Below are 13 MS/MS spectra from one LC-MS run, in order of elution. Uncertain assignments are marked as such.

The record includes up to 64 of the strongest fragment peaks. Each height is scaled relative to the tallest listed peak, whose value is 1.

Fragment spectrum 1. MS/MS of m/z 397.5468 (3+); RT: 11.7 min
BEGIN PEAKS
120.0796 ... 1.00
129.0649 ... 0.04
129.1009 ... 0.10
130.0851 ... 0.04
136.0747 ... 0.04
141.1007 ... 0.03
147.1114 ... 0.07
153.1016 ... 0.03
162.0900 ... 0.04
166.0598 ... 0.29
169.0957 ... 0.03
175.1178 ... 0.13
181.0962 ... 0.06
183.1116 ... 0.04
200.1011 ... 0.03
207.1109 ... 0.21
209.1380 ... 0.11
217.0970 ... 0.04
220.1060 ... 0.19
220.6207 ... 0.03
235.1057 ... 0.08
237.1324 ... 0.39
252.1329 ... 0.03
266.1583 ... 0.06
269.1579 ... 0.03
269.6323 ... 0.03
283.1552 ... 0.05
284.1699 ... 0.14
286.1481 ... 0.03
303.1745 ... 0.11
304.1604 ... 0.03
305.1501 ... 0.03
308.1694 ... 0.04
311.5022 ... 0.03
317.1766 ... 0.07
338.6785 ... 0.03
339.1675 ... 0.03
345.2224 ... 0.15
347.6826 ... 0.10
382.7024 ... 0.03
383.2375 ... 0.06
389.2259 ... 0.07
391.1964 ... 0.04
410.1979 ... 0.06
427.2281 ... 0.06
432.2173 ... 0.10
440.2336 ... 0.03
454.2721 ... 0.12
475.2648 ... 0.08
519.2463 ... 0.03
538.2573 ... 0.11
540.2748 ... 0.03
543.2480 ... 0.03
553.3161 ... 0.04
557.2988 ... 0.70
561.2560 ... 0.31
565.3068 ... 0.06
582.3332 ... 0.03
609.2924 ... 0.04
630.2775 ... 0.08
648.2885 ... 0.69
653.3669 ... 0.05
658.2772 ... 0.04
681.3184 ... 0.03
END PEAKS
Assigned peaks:
* 147.1114 = y1
* 284.1699 = y2
* 383.2375 = y3
* 454.2721 = y4
* 582.3332 = y5
* 653.3669 = y6
* 475.2648 = y9++
* 317.1766 = y9+++
* 339.1675 = b4
* 410.1979 = b5
* 538.2573 = b6
* 609.2924 = b7
* 129.1009 = y1-H2O
* 130.0851 = y1-NH3
* 266.1583 = y2-H2O
* 565.3068 = y5-NH3
* 283.1552 = y5-NH3++
* 382.7024 = y7-NH3++
Best match: SAT[Dehydrated]PAQAQAVHK [outside chance]; alternatively S[Dehydrated]ATPAQAQAVHK [outside chance]

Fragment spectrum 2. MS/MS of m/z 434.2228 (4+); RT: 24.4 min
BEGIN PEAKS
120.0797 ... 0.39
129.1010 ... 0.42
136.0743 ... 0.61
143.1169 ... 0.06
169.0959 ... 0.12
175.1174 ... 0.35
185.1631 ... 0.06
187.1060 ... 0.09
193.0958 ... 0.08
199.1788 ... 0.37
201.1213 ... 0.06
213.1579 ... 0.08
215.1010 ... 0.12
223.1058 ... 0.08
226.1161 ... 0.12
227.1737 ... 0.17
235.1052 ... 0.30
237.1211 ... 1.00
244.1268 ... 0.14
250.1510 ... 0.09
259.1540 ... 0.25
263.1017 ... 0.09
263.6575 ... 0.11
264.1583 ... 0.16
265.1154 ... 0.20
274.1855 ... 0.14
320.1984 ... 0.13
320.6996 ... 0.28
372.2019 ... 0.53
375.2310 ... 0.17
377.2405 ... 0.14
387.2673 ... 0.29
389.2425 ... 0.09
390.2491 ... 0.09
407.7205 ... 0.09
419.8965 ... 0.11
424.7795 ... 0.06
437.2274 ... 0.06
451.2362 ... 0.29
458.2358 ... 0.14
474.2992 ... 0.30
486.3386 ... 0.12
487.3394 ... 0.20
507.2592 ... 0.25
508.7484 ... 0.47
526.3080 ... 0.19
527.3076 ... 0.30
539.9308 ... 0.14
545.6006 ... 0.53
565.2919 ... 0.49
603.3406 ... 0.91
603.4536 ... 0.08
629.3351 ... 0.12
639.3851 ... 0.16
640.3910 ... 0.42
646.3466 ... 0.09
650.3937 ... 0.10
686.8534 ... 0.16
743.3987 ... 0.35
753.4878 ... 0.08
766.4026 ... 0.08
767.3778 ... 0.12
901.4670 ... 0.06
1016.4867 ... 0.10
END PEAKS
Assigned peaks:
* 175.1174 = y1
* 259.1540 = y4++
* 646.3466 = y5
* 743.3987 = y6
* 372.2019 = y6++
* 407.7205 = y7++
* 901.4670 = y8
* 451.2362 = y8++
* 1016.4867 = y9
* 508.7484 = y9++
* 565.2919 = y10++
* 629.3351 = y11++
* 419.8965 = y11+++
* 686.8534 = y12++
* 458.2358 = y12+++
* 507.2592 = y13+++
* 545.6006 = y14+++
* 215.1010 = b2
* 250.1510 = y4-H2O++
* 187.1060 = a2
* 120.0797 = imm(F)
Best match: VDFDKIDSAPEE[Methyl]KAR [uncertain]; alternatively VDFDKIDSAPEEK[Methyl]AR [outside chance]; alternatively VDFDKIDSAPE[Methyl]EKAR [outside chance]

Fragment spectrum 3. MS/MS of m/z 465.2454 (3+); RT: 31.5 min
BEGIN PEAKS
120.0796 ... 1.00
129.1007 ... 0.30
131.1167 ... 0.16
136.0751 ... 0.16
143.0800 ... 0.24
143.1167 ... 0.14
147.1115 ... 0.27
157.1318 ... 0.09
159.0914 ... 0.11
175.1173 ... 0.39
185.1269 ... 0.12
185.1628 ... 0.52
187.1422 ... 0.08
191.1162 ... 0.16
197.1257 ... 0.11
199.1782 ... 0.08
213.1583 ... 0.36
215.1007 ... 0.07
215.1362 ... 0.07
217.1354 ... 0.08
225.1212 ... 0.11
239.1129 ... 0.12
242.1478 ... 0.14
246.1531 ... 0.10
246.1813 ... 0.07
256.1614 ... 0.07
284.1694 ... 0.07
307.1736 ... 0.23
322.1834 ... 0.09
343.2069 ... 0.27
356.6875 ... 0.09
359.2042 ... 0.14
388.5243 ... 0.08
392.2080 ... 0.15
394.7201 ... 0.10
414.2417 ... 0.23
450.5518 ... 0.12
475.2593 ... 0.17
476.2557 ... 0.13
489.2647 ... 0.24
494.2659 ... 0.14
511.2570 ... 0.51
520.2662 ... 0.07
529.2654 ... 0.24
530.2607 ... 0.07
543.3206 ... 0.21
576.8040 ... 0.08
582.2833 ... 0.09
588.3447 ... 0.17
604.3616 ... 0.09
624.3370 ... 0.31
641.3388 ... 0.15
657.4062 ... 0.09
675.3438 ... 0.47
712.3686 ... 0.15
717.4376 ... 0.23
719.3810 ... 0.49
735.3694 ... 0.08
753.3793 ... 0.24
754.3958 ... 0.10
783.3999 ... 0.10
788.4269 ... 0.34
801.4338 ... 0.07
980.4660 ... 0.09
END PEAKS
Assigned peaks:
* 175.1173 = y1
* 246.1531 = y2
* 343.2069 = y3
* 414.2417 = y4
* 511.2570 = y5
* 624.3370 = y6
* 753.3793 = y7
* 185.1269 = b2
* 322.1834 = b3
* 494.2659 = b5
* 641.3388 = b6
* 980.4660 = b9
* 735.3694 = y7-H2O
* 476.2557 = b5-H2O
* 157.1318 = a2
* 120.0796 = imm(F)
Best match: ALHTAFELD[Dehydrated]APAR [probable]
Share of listed intensity explained: 33%; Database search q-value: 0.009

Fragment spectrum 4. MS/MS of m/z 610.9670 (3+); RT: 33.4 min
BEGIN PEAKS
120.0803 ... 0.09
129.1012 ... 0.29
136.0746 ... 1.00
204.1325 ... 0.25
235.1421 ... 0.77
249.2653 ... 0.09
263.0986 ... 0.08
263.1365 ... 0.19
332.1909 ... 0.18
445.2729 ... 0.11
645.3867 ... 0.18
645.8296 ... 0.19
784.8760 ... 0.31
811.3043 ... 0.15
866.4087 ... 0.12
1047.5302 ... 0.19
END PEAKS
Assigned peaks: none made
Best match: unidentified

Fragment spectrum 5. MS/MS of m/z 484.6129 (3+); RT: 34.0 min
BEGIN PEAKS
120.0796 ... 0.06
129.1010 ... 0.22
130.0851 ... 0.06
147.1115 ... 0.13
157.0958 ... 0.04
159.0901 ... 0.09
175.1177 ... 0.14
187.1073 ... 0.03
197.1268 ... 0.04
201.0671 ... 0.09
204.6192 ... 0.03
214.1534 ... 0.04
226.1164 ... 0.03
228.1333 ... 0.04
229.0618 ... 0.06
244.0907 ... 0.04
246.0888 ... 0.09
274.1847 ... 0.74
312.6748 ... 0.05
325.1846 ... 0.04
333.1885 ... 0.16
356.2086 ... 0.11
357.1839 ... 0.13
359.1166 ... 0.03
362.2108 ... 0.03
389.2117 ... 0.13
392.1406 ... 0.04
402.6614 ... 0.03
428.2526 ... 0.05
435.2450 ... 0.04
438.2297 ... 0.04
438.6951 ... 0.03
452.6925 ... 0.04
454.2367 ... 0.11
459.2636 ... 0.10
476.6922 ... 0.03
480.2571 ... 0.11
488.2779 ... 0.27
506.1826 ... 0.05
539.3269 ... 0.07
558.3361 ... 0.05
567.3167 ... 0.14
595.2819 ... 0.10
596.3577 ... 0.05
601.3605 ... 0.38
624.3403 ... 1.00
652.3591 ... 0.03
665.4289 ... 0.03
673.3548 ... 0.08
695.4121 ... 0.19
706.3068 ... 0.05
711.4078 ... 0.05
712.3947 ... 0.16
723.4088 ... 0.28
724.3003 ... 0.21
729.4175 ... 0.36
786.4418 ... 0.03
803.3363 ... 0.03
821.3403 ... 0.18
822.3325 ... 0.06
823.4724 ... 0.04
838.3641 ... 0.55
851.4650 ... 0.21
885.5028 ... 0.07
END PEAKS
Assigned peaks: none made
Best match: no peptide assigned

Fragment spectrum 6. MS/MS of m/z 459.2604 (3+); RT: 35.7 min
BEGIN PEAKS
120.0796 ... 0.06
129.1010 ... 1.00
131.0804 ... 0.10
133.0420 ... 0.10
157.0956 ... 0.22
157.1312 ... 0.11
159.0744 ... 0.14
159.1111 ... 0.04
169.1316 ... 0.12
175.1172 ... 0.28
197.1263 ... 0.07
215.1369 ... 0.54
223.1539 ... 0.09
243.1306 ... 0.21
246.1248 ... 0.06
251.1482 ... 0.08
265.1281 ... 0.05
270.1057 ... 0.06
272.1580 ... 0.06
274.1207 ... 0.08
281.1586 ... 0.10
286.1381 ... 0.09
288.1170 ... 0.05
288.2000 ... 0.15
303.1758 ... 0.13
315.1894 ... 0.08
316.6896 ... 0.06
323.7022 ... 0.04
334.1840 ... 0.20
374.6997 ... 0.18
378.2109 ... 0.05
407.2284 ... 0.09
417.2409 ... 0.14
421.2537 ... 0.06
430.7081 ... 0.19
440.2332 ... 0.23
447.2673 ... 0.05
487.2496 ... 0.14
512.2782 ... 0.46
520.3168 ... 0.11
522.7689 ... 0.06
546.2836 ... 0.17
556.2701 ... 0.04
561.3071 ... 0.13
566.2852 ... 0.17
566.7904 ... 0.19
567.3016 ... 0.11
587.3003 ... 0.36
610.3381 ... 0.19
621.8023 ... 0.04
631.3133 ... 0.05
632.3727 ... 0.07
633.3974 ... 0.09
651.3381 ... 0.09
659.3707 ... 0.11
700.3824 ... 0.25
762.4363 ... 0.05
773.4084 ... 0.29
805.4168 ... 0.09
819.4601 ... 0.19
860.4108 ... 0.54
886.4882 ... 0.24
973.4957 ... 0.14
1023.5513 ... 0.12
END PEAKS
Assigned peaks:
* 175.1172 = y1
* 288.2000 = y2
* 417.2409 = y3
* 546.2836 = y4
* 659.3707 = y5
* 773.4084 = y6
* 886.4882 = y7
* 1023.5513 = y8
* 512.2782 = y8++
* 610.3381 = y10++
* 157.0956 = b2
* 407.2284 = b8-NH3++
* 129.1010 = a2
* 334.1840 = int(PVH)
* 447.2673 = int(PVHI)
* 561.3071 = int(PVHIN)
Best match: GVPVHINIEEIR [secure]
Share of listed intensity explained: 39%; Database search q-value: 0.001; Peptide ends: one end was not made by the enzyme

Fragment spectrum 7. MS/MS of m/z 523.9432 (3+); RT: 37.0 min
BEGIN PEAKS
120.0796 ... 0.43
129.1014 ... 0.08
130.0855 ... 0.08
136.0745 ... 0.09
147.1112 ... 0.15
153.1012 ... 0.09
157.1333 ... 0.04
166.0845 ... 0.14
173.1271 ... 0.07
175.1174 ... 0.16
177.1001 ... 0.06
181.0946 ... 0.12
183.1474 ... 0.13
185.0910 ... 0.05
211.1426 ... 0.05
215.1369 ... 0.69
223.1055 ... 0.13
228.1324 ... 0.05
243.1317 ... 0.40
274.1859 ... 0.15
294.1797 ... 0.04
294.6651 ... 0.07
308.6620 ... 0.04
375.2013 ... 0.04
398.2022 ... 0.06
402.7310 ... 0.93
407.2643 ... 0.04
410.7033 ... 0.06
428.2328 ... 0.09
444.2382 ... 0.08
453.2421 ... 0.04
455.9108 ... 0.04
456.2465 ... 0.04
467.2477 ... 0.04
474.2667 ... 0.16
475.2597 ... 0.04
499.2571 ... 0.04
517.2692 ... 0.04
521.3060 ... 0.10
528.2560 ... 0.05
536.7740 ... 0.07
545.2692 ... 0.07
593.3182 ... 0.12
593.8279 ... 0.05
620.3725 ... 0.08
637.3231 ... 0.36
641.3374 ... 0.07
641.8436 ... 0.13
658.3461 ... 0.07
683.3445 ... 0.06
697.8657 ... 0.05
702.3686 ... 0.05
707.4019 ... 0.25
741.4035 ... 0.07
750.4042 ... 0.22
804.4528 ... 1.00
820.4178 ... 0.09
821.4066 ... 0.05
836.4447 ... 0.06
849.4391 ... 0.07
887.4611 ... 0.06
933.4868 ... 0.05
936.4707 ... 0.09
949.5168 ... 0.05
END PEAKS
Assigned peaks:
* 175.1174 = y1
* 274.1859 = y2
* 474.2667 = y4
* 637.3231 = y5
* 750.4042 = y6
* 887.4611 = y7
* 444.2382 = y7++
* 536.7740 = y9++
* 593.3182 = y10++
* 641.8436 = y11++
* 428.2328 = y11+++
* 455.9108 = y12+++
* 683.3445 = b7
* 820.4178 = b8
* 410.7033 = b8++
* 933.4868 = b9
* 467.2477 = b9++
* 456.2465 = y4-H2O
* 499.2571 = y8-H2O++
* 528.2560 = y9-NH3++
* 177.1001 = a2
* 294.1797 = int(T[Dehydrated]PL)
* 120.0796 = imm(F)
* 136.0745 = imm(Y)
Best match: GFT[Dehydrated]PLGQHLYAEVR [probable]
Share of listed intensity explained: 32%; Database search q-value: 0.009

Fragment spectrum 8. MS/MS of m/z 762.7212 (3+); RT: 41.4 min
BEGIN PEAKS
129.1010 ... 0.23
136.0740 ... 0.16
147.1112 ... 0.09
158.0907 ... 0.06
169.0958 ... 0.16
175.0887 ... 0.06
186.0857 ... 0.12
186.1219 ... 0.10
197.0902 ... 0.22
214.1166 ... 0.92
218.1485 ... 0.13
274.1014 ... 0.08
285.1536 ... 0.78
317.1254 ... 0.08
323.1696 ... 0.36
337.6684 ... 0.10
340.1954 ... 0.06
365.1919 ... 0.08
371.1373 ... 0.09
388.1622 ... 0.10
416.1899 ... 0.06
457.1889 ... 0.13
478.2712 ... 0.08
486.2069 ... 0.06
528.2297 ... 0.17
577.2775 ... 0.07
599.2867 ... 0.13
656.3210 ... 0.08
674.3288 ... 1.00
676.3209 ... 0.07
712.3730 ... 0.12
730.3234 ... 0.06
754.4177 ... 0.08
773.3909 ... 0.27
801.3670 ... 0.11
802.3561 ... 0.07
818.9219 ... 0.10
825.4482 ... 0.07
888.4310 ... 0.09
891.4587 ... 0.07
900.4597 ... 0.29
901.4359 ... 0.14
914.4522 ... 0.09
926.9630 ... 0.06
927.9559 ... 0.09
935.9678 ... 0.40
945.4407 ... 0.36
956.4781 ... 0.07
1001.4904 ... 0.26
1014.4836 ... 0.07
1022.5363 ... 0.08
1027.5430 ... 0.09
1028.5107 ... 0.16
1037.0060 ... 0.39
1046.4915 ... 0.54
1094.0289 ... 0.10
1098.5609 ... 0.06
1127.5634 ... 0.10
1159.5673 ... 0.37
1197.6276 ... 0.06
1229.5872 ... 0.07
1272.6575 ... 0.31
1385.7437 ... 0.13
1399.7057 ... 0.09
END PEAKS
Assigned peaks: none made
Best match: none found

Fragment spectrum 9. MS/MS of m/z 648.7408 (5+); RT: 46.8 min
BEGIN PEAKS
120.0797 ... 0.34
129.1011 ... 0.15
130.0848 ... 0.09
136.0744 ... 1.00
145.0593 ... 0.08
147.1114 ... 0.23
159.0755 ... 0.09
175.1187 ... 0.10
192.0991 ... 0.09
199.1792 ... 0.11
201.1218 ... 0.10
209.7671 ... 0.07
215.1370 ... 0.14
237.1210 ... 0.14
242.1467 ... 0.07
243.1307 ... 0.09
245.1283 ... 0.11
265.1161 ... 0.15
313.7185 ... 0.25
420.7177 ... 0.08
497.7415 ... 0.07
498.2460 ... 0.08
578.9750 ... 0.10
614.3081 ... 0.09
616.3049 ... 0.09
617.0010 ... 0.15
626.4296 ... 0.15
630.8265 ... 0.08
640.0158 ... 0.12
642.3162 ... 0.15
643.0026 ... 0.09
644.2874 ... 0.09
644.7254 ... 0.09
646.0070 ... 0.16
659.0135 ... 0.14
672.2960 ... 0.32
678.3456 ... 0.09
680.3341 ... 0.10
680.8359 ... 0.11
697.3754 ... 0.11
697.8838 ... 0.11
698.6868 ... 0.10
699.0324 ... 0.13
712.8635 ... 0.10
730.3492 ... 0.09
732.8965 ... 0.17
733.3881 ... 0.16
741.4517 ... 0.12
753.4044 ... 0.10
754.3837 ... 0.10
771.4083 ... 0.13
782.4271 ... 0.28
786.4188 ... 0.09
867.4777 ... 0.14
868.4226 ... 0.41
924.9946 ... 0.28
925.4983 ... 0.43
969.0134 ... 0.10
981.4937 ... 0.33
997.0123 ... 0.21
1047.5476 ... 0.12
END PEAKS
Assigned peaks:
* 147.1114 = y1
* 626.4296 = y5
* 313.7185 = y5++
* 741.4517 = y6
* 697.3754 = y11++
* 732.8965 = y12++
* 782.4271 = y13++
* 867.4777 = y15++
* 924.9946 = y16++
* 617.0010 = y16+++
* 646.0070 = y17+++
* 997.0123 = y18++
* 1047.5476 = y19++
* 698.6868 = y19+++
* 243.1307 = b2
* 672.2960 = b5
* 868.4226 = b7
* 981.4937 = b8
* 129.1011 = y1-H2O
* 130.0848 = y1-NH3
* 614.3081 = b10-H2O++
* 215.1370 = a2
* 644.7254 = precursor-H2O^5
* 145.0593 = int(GS)
* 159.0755 = int(TG)
* 237.1210 = int(YT-CO)
* 265.1161 = int(YT)
* 136.0744 = imm(Y)
* 925.4983 = y16++ iso1
Best match: LEEHYPVLYTGSN[Deamidated]GLVAHEC[Carbamidomethyl]ILDLRPLK via the M+2 peak [probable]
Share of listed intensity explained: 64%

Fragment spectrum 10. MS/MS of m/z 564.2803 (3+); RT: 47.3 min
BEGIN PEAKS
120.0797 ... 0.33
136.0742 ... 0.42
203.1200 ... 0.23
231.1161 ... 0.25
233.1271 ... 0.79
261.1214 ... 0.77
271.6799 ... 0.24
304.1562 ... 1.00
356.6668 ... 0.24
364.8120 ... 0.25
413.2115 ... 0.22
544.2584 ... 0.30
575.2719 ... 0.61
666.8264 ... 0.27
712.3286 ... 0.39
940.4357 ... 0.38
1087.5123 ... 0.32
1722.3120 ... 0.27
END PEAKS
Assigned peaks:
* 304.1562 = y2
* 575.2719 = y5
* 712.3286 = y6
* 356.6668 = y6++
* 413.2115 = y7++
* 940.4357 = y8
* 1087.5123 = y9
* 544.2584 = y9++
* 261.1214 = b2
* 233.1271 = a2
* 120.0797 = imm(F)
* 136.0742 = imm(Y)
Best match: PYVMLFDLHGVDER [secure]
Share of listed intensity explained: 79%; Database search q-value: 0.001

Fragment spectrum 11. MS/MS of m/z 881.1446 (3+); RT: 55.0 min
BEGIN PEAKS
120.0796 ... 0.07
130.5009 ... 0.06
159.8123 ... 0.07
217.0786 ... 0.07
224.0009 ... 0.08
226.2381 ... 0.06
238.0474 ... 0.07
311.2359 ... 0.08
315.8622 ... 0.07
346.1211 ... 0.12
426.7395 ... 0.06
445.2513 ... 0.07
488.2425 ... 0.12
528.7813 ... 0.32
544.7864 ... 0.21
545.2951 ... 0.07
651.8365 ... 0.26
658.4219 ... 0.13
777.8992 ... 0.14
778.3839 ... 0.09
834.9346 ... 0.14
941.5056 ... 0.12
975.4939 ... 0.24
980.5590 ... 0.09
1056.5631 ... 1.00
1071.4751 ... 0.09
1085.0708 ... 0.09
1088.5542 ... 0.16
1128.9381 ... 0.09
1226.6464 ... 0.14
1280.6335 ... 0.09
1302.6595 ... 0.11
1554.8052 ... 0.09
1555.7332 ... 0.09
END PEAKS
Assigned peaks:
* 658.4219 = y6
* 1056.5631 = y10
* 528.7813 = y10++
* 1226.6464 = y12
* 975.4939 = b9
* 488.2425 = b9++
* 1088.5542 = b10
* 544.7864 = b10++
* 1302.6595 = b12
* 651.8365 = b12++
* 941.5056 = y9-H2O
Best match: LQEHAPDIAIVDLGLPGEDGLSLIR [uncertain]

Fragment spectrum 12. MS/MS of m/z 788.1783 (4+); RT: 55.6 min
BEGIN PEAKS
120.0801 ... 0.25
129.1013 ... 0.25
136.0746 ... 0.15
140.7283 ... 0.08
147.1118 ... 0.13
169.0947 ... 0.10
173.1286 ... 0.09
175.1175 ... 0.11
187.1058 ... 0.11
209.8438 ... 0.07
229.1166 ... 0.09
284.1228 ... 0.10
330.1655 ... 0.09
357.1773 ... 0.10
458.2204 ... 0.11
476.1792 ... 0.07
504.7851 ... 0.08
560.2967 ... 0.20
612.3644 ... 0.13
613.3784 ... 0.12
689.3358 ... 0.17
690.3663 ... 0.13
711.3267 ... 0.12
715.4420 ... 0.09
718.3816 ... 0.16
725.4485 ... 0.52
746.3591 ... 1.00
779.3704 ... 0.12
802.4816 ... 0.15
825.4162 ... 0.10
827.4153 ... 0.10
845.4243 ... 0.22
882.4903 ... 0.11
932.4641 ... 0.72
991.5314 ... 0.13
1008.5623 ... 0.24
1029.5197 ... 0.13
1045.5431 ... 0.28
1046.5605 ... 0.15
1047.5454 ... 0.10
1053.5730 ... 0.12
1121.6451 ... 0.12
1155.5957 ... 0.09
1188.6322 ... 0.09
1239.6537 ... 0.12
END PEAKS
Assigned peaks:
* 147.1118 = y1
* 560.2967 = y5
* 689.3358 = y6
* 746.3591 = y7
* 845.4243 = y8
* 932.4641 = y9
* 1045.5431 = y10
* 612.3644 = b5
* 725.4485 = b6
* 1008.5623 = b9
* 504.7851 = b9++
* 1121.6451 = b10
* 718.3816 = b13++
* 129.1013 = y1-H2O
* 827.4153 = y8-H2O
* 458.2204 = y9-NH3++
* 1155.5957 = y22-H2O++
* 991.5314 = b9-NH3
* 169.0947 = int(PA)
* 187.1058 = int(SV)
* 229.1166 = int(DI)
* 284.1228 = int(PAD)
* 330.1655 = int(TLD)
Best match: LKVE[Methyl]QIPADIGQEITLDQVLSVGEGDQLK [outside chance]; alternatively LK[Methyl]VEQIPADIGQEITLDQVLSVGEGDQLK [outside chance]

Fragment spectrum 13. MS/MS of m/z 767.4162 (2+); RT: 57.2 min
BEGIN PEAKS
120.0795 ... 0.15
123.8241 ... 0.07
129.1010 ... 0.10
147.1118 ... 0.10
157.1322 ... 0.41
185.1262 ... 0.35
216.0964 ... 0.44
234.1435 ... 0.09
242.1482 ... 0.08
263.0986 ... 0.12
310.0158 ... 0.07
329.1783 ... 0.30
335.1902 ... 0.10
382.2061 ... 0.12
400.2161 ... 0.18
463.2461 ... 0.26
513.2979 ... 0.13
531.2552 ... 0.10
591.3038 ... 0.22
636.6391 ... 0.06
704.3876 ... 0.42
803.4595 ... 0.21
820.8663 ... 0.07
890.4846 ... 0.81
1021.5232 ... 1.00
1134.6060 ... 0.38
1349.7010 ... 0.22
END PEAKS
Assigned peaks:
* 147.1118 = y1
* 234.1435 = y2
* 335.1902 = y3
* 463.2461 = y5
* 591.3038 = y6
* 704.3876 = y7
* 803.4595 = y8
* 890.4846 = y9
* 1021.5232 = y10
* 1134.6060 = y11
* 1349.7010 = y13
* 185.1262 = b2
* 400.2161 = b4
* 513.2979 = b5
* 129.1010 = y1-H2O
* 382.2061 = b4-H2O
* 157.1322 = a2
* 216.0964 = int(SQ)
* 242.1482 = int(QL)
* 329.1783 = int(ISQ)
Best match: AISQLMSVIQGATSK [secure]
Share of listed intensity explained: 90%; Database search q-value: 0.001; Peptide ends: one end was not made by the enzyme

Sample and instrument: Peptides were produced with trypsin as the protease. For these measurements the instrument was Orbitrap Exploris 480 and fragmentation was done by HCD.